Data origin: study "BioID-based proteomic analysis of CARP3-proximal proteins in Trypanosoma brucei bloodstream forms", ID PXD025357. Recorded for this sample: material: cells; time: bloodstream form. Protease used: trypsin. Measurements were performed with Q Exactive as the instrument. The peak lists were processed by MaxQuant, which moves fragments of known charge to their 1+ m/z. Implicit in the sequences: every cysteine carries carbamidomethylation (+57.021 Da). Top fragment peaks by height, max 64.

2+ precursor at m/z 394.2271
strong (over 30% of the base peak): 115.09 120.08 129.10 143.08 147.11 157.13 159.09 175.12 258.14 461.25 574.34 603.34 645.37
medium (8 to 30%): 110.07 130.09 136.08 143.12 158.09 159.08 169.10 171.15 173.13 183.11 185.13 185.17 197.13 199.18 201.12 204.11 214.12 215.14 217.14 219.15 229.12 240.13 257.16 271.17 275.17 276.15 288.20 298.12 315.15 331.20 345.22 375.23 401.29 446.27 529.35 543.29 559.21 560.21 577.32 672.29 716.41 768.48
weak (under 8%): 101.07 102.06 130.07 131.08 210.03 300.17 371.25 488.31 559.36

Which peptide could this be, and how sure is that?
AAALWQK
Estimated probability: 99%

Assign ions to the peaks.
* 115.09 = a2
* 143.08 = b2
* 645.37 = y5
* 129.10 = y1-H2O
* 461.25 = y3
* 258.14 = y2-NH3
* 159.09 = imm. W
* 147.11 = y1
* 574.34 = y4
* 716.41 = y6
* 275.17 = y2
* 130.09 = y1-NH3
* 214.12 = b3
* 257.16 = y2-H2O
* 101.07 = imm. Q

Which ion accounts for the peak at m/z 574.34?
Peak m/z 574.34 -> y4: the last 4 residues (LWQK), charge 1+.

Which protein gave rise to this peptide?
Receptor-type adenylate cyclase ESAG 4 (ESAG4, Q26721), residues 502 to 508 (shared; other genes: 6).

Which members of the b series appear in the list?
b2 and b3.

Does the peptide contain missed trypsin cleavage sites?
No.